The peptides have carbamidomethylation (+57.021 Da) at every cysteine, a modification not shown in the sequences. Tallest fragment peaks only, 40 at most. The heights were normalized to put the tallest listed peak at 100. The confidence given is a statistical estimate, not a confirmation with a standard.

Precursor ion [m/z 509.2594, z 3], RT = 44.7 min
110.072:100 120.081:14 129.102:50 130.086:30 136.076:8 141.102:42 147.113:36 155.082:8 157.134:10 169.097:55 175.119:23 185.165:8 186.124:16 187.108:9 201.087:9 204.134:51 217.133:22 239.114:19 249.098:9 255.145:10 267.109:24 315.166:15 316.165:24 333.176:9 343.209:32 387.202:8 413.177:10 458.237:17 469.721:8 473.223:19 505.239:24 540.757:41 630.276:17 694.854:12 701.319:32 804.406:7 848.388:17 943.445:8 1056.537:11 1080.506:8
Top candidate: HEGTERDLAALEGK (99%)
Formula: C63H104N20O24
Monoisotopic mass: 1524.7532 Da
Error: +2.1 ppm
Matched intensity: 54%
Protein's organism: Caenorhabditis elegans
Neutral mass: 1524.756 Da
Order not fixed by the main ion series: G3-D7
Annotated peaks:
110.072  immonium H
129.102  y1-H2O
130.086  y1-NH3
147.113  y1
186.124  y2-H2O
187.108  y2-NH3
204.134  y2
239.114  a2
249.098  b2-H2O
267.109  b2
315.166  y3-H2O
333.176  y3
413.177  b7(2+)
469.721  b8(2+)
505.239  b9(2+)
540.757  b10(2+)
694.854  y13(2+)
1080.506  b10

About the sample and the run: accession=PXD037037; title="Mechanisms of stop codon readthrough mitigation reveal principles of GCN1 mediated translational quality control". Species in the dataset: Caenorhabditis elegans and Homo sapiens. Peptides were produced with trypsin as the protease. The measurements used Q Exactive HF as the mass spectrometer and HCD for fragmentation.